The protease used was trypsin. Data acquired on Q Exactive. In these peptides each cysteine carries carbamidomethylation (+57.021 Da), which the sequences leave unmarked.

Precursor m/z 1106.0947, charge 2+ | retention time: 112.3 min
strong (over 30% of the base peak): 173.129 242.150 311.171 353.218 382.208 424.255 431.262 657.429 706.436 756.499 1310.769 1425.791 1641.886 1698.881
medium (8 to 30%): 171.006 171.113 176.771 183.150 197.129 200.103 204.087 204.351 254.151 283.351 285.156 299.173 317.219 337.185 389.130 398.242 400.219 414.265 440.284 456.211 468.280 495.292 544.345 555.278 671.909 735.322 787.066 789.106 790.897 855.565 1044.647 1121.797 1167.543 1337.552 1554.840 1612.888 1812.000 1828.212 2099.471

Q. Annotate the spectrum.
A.
  317.22 y3
  431.26 y4
  544.35 y5
  657.43 y6
  756.50 y7
  855.57 y8
  1310.77 y12
  1425.79 y13
  1554.84 y14
  1641.89 y15
  1698.88 y16
  171.11 b2
  242.15 b3
  400.22 b5
  382.21 b5-H2O
  495.29 b6-H2O
  200.10 internal GAA
  285.16 internal NAV
  299.17 internal INA
  389.13 internal GSED
  398.24 internal INAV
  440.28 internal QVVL
  456.21 internal PETQ
  555.28 internal PETQV

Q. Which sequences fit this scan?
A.
- LGAASLGSEDPETQVVLINAVK [99%]

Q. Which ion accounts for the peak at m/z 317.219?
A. It is y3 at m/z 317.219: the last 3 residues (AVK), charge 1+.

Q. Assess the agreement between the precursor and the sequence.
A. -2.1 ppm, based on a calculated m/z of 1106.0970.

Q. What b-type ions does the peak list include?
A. b2, b3 and b5.

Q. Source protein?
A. Talin 1 (A0A8C4IDA6), residues 2088 to 2109; the same sequence is also encoded elsewhere (other genes: 9).